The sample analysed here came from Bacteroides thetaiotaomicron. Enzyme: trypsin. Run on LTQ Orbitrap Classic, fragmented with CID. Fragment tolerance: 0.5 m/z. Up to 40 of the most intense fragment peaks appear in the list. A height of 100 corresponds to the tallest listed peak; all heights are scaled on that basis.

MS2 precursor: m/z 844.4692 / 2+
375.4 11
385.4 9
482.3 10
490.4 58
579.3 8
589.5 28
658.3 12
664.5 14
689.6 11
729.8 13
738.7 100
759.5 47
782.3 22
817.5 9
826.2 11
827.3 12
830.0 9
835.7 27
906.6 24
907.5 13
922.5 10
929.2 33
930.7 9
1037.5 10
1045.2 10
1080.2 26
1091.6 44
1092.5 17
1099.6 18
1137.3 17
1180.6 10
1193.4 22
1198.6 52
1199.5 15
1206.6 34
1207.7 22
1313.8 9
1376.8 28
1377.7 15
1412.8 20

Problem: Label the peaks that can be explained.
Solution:
  375.4 y3
  482.3 b5
  490.4 y4
  579.3 b6-H2O
  589.5 y5
  738.7 y14++
  759.5 y7
  782.3 b8
  835.7 precursor-H2O++
  906.6 y8
  907.5 y8 isotope
  1091.6 y10
  1092.5 y10 isotope
  1099.6 b11
  1180.6 b12-H2O
  1198.6 b12
  1199.5 b12 isotope
  1206.6 y11
  1207.7 y11 isotope
  1313.8 b13
  1376.8 y13
  1377.7 y13 isotope
  1412.8 b14

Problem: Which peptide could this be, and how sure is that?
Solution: VIVGLDGQFGLVDVEK [99%]

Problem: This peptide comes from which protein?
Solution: PorT family protein (K0H07_12545, A0AAW4Z5E7), residues 158 to 173 (shared; other genes: 1).